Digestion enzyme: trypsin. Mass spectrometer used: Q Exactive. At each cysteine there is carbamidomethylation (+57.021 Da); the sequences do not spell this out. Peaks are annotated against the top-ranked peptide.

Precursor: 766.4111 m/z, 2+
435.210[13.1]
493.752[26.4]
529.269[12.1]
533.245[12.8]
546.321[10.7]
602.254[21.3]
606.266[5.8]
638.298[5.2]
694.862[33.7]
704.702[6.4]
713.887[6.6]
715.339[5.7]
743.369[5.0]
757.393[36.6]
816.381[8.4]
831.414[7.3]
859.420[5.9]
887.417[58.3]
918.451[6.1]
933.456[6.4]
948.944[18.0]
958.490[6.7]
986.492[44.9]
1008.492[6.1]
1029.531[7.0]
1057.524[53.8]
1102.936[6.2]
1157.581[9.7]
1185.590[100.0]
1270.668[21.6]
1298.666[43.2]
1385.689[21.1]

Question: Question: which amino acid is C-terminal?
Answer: Lysine, i.e. K.

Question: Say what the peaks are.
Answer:
546.321  y5
602.254  b5
715.339  b6 +L
816.381  b7 +T
887.417  b8 +A
986.492  b9 +V
493.752  b9 2+
1057.524  b10 +A
529.269  b10 2+
1185.590  b11 +Q
1298.666  b12 +I
1385.689  b13 +S
435.210  b8-H2O 2+
958.490  a9
1029.531  a10
1270.668  a12
757.393  prec-H2O 2+

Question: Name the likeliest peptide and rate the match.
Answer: NRTDDLTAVAQISK - firm